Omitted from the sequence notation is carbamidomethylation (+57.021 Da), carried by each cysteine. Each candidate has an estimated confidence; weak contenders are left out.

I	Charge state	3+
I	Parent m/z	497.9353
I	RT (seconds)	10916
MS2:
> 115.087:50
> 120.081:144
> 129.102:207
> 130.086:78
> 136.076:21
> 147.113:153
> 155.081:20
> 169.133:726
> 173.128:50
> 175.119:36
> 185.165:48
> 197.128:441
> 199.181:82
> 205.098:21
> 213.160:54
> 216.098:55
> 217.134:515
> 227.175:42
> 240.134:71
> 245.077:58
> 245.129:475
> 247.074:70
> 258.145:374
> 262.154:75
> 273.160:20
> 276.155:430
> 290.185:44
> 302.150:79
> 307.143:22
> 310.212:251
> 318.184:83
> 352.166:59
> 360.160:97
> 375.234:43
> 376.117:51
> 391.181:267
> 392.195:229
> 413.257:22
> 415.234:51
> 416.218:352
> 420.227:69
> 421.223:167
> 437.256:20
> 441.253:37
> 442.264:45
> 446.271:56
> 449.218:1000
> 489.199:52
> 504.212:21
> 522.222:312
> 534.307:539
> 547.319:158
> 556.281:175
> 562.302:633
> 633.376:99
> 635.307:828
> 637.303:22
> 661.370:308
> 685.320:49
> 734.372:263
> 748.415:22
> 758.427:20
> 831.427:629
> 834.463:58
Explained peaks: y_1+ +K 147.113, y_2+ +E 276.155, y_3+ +D 391.181, y_4+ +M 522.222, y_5+ +L 635.307, y_6+ +V 734.372, y_7+ +P 831.427, y_7++ 416.218, b_2+ +PF 245.129, b_3+ +F 392.195, b_4+ +G 449.218, b_5+ +I 562.302, b_6+ +V 661.370, b_7+ +P 758.427, y_1-H2O+ 129.102, y_1-NH3+ 130.086, y_2-H2O+ 258.145, y_4-H2O+ 504.212, a_2+ 217.134, a_4+ 421.223, a_5+ 534.307, a_6+ 633.376, internal VP-CO 169.133, internal IV-CO 185.165, internal VP 197.128, internal FG 205.098, internal IV 213.160, internal DE 245.077, internal MD 247.074, internal IVP 310.212, internal FFG 352.166, internal LMD 360.160, internal MDE 376.117, internal PVLM 441.253, internal LMDE 489.199, internal PVLMD 556.281, internal PVLMDE 685.320, F immonium 120.081
Sequence: PFFGIVPVLMDEK
Certainty: 99%
Modifications: none; Formula: C72H110N14O18S; Precursor error: -0.2 ppm; Backbone bonds with an ion: 11 of 12; From protein: Acetyl-coenzyme A synthetase 2-like, mitochondrial (ACSS1, Q9NUB1); Protein's organism: Homo sapiens; Measured neutral mass: 1490.784 Da

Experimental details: Origin (species): Homo sapiens. The sample: material: prostate tissue, formalin-fixed paraffin-embedded; method: Super-SILAC spike-in standard, SAX fractionation, Q Exactive; extract: whole cell protein extract, FASP digest. Proteins were subjected to digestion with trypsin. Fragmented by HCD.